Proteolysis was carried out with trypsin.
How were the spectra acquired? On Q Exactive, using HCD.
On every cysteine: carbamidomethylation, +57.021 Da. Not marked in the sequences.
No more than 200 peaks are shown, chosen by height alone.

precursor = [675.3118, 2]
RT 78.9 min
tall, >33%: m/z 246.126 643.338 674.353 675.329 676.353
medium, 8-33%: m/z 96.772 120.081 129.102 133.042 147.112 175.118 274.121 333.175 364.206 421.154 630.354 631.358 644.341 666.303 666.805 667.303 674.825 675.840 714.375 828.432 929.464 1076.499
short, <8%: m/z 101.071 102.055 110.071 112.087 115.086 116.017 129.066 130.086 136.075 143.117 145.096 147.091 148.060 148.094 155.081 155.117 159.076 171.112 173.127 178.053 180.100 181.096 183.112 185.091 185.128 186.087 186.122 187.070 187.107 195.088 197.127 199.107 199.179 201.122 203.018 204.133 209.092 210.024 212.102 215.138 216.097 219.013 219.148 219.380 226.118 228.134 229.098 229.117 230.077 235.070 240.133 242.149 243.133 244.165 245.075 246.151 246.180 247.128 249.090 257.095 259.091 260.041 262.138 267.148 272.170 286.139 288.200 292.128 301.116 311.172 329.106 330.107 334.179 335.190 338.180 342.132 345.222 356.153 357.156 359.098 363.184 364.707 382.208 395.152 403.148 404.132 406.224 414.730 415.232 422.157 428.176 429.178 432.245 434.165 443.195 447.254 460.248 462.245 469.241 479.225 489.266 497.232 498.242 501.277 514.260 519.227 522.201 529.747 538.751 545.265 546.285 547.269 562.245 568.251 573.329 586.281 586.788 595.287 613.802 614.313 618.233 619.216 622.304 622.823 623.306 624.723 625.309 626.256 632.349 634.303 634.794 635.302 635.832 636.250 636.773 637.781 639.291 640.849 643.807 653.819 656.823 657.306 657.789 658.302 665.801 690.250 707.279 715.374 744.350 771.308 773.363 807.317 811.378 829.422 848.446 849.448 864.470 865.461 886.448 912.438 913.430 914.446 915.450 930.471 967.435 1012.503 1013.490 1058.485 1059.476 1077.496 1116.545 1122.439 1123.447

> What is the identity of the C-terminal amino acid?
Lysine, i.e. K.

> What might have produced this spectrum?
1. CLM(ox)TNAPGGVADK | 0.99

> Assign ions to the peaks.
y_1-18 (129.10); y_1-17 (130.09); a_1 (133.04); VA-28 internal (143.12); y_1 (147.11); PG internal (155.08); AD-28 internal (159.08); VA internal (171.11); NA internal (186.09); AD internal (187.07); PGG internal (212.10); TN internal (216.10); APG internal (226.12); GVA internal (228.13); a_2 (246.13); a_2 isotope (247.13); M(ox)T internal (249.09); y_2 (262.14); b_2 (274.12); VAD internal (286.14); PGGV internal (311.17); y_3 (333.18); y_3 isotope (334.18); b_3-64 (357.16); PGGVA internal (382.21); b_3-18 (403.15); b_3 (421.15); b_3 isotope (422.16); y_4 (432.25); M(ox)TNA internal (434.17); y_5 (489.27); PGGVAD internal (497.23); b_4 (522.20); y_11-18(2+) (529.75); y_11(2+) (538.75); y_6 (546.29); b_5-18 (618.23); b_5-17 (619.22); b_5 (636.25); y_7 (643.34); y_7 isotope (644.34); parent-18(2+) (666.30); parent-18(2+) isotope (666.81); parent-18(2+) 2nd isotope (667.30); b_6-17 (690.25); b_6 (707.28); y_8 (714.38); y_8 isotope (715.37); y_10-17 (912.44); y_10 (929.46); y_10 isotope (930.47); y_11-64 (1012.50); y_11-18 (1058.49); y_11 (1076.50); y_11 isotope (1077.50)

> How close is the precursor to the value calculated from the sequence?
-1.8 ppm, based on a calculated m/z of 675.3130.

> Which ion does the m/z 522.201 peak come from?
The signal at m/z 522.201 is annotated b_4: the first 4 residues (CLMT), charge 1+.